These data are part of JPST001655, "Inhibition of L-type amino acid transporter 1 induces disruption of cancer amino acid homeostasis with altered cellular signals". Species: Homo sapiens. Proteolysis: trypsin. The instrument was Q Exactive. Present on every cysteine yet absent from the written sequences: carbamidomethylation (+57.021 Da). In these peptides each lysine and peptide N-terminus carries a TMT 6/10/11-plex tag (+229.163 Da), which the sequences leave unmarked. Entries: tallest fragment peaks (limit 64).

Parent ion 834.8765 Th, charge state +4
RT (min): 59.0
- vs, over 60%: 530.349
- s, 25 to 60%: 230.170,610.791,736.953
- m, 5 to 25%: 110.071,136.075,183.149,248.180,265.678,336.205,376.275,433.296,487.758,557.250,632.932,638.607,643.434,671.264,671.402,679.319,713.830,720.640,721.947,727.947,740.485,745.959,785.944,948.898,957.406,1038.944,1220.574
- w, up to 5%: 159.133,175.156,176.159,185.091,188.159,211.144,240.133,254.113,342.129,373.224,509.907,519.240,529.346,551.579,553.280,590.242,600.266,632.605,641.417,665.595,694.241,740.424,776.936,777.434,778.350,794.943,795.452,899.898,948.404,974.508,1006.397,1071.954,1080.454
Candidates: {"GRLDSSEMDHS[Phospho]ENEDYTM[Oxidation]SSPLPGK": "99%"}
Modifications: phosphorylation on S11 and oxidation on M18
Chemical formula: C129[13C]8H217N34[15N]2O54PS2
Monoisotopic mass: 3335.4729 Da
Precursor error: +1.2 ppm
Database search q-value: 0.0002
Taxon: Homo sapiens
Observed mass: 3335.477 Da
Order not fixed by the main ion series: G1-D4, S5-E7, S11-D15, Y16-S20
Interpreted peaks:
ion	m/z
y1	376.275
y2	433.296
y3	530.349
y3++	265.678
y4	643.434
y5	740.485
b4	671.402
b4++	336.205
b7	974.508
b7++	487.758
b8++	553.280
b9	1220.574
b9++	610.791
b10++	679.319
b15++	1006.397
b15+++	671.264
b5-H2O	740.424
b11-H3PO4++	713.830
b12-H3PO4++	778.350
b14-H3PO4++	899.898
b15-H3PO4++	957.406
b16-H3PO4++	1038.944
internal PL-CO	183.149
internal SP	185.091
internal PL	211.144
imm H	110.071
imm Y	136.075
tag ion	230.170